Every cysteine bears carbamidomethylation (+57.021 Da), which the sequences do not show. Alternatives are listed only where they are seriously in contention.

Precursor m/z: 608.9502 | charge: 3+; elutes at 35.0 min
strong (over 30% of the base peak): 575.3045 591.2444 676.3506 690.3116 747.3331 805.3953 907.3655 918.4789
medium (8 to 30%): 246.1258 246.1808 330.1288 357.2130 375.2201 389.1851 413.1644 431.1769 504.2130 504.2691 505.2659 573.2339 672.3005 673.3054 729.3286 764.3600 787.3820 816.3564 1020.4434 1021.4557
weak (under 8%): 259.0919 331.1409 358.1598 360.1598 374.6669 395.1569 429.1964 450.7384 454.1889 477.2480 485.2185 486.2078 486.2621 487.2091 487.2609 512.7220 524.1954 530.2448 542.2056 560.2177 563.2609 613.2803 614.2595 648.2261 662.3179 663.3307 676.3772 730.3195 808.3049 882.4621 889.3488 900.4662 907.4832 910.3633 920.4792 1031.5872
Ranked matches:
1) KMEDSVGCLETAEEVK, 99%
Modified residues: only the fixed ones; Chemical formula: C74H125N19O30S2; Precursor mass error: +0.4 ppm; Matched intensity: 77%; Source protein: Myosin-9 (MYH9, P35579); Location: 1372-1387; Protein's organism: Homo sapiens; Stretches of unproven order: K1-E3, V15-K16
Labelled peaks: 246.1808 is y2, 375.2201 is y3, 504.2691 is y4, 575.3045 is y5, 676.3506 is y6, 805.3953 is y7, 918.4789 is y8, 389.1851 is b3, 504.2130 is b4, 591.2444 is b5, 690.3116 is b6, 747.3331 is b7, 907.3655 is b8, 454.1889 is b8^2, 1020.4434 is b9, 357.2130 is y3-H2O, 486.2621 is y4-H2O, 787.3820 is y7-H2O, 900.4662 is y8-H2O, 450.7384 is y8-H2O^2, 486.2078 is b4-H2O, 573.2339 is b5-H2O, 672.3005 is b6-H2O, 729.3286 is b7-H2O, 889.3488 is b8-H2O, 662.3179 is a6, 259.0919 is int EE, 330.1288 is int AEE, 331.1409 is int GCL, 358.1598 is int EEV, 429.1964 is int AEEV, 431.1769 is int EDSV, 1021.4557 is b9 iso1

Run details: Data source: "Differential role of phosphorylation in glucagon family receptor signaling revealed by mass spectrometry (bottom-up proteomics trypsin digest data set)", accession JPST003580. organism=Homo sapiens. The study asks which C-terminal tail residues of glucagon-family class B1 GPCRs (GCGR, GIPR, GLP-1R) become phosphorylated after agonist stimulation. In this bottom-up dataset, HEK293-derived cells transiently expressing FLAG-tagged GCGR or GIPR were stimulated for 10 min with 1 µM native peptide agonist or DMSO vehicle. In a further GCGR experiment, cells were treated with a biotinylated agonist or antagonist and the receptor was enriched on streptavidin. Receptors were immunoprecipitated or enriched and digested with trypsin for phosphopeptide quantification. Conditions of this sample: strain: FreeStyle 293-F; material: cells; treatment: vehicle (DMSO); time: 10 min. The digest was prepared with trypsin.